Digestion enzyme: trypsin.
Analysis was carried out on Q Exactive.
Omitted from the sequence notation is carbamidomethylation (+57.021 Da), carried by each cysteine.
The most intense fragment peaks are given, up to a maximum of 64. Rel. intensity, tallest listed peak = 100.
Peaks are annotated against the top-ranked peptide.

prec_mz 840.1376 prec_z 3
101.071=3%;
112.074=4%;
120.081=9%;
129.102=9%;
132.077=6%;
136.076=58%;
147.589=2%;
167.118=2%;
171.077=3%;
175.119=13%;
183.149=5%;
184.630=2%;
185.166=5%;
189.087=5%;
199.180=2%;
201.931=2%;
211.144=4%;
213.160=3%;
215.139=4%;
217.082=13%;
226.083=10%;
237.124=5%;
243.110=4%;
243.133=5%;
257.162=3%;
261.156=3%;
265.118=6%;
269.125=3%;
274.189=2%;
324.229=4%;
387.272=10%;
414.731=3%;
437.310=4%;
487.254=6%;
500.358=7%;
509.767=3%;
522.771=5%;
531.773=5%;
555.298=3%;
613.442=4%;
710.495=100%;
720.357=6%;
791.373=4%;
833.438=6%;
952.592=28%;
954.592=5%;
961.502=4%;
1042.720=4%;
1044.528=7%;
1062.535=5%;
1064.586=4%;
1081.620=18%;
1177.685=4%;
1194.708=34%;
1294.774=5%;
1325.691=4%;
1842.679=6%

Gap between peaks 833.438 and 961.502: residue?
A gap of 128.064 fits glutamine (Q), residue mass 128.059.

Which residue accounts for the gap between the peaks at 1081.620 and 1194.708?
The interval measures 113.088 and matches leucine or isoleucine (L/I), residue mass 113.084.

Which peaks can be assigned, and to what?
175.12 [y(1)]; 274.19 [y(2)]; 387.27 [y(3)]; 500.36 [y(4)]; 613.44 [y(5)]; 710.50 [y(6)]; 952.59 [y(8)]; 1081.62 [y(9)]; 1194.71 [y(10)]; 217.08 [b(2)]; 720.36 [b(6)]; 833.44 [b(7)]; 961.50 [b(8)]; 1062.54 [b(9)]; 531.77 [b(9)²⁺]; 257.16 [y(2)-NH3]; 1177.69 [y(10)-NH3]; 1044.53 [b(9)-H2O]; 522.77 [b(9)-H2O²⁺]; 189.09 [a(2)]; 183.15 [int(PI-CO)]; 185.17 [int(VL-CO)]; 211.14 [int(PI)]; 213.16 [int(VL)]; 215.14 [int(LE-CO)]; 237.12 [int(TY-CO)]; 243.11 [int(NQ)]; 243.13 [int(LE)]; 265.12 [int(TY)]; 324.23 [int(PII)]; 437.31 [int(PIII)]; 101.07 [imm Q]; 120.08 [imm F]; 136.08 [imm Y]

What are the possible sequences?
TDIDKFLQTYVLENQPIIIVR (confidence 99%)

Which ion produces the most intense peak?
The peak at m/z 710.495 is y(6): the last 6 residues (PIIIVR), charge 1+.

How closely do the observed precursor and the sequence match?
Theory gives m/z 840.1354; the error is then +2.7 ppm.

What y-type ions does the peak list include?
y1, y2, y3, y4, y5, y6, y8, y9 and y10.